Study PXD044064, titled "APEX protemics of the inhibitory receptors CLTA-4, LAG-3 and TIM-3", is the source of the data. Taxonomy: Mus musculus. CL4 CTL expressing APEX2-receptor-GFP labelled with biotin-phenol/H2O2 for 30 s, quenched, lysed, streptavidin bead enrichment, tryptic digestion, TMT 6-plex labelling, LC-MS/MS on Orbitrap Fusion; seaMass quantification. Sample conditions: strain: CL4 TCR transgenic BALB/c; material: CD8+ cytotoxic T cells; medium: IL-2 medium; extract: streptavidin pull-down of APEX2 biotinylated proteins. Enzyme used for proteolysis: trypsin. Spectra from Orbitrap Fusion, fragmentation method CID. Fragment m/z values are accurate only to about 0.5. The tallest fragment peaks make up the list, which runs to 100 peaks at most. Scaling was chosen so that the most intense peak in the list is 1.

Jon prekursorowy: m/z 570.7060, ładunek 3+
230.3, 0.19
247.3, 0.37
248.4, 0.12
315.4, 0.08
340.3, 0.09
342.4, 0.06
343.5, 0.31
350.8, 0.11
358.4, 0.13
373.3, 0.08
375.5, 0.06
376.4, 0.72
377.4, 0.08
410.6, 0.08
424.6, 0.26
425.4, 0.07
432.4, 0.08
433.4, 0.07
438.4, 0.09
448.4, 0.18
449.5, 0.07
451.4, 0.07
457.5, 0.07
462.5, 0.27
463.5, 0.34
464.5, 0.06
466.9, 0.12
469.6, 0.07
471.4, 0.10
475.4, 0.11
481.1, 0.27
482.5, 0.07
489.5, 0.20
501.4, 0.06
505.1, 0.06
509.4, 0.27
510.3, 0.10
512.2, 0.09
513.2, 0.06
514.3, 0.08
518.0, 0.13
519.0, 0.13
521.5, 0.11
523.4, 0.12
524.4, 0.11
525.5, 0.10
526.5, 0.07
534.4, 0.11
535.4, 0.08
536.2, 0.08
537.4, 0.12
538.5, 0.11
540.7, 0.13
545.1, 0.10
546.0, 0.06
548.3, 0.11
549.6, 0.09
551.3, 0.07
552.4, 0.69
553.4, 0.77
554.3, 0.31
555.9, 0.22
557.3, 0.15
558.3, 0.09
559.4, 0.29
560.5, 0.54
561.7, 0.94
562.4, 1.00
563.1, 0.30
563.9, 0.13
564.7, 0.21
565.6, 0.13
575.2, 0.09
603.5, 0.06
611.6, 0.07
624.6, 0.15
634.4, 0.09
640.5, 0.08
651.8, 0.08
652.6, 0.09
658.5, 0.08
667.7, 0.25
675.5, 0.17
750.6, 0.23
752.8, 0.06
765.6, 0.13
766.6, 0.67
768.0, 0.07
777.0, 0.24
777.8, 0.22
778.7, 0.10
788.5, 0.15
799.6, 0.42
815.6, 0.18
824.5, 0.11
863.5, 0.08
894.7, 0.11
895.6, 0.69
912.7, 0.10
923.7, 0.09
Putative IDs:
* (+229.16)-K(+229.16)LFIGMVSK(+229.16) | 0.95
Modifications: a TMT 6/10/11-plex tag on the N-terminus, a TMT 6/10/11-plex tag on K1 and a TMT 6/10/11-plex tag on K9; Error: +4.6 ppm; Matched intensity: 19%; Species: Mus musculus
Fragment ions: 562.4 (y3 or y8²⁺) | 376.4 (y1) | 463.5 (y2) | 481.1 (b4²⁺) | 509.4 (b5²⁺) | 750.6 (y5) | 624.6 (b7²⁺) | 358.4 (y1-H2O) | 575.2 (b6²⁺) | 377.4 (y1 isotope) | 432.4 (y6²⁺) | 863.5 (y6) | 464.5 (y2 isotope)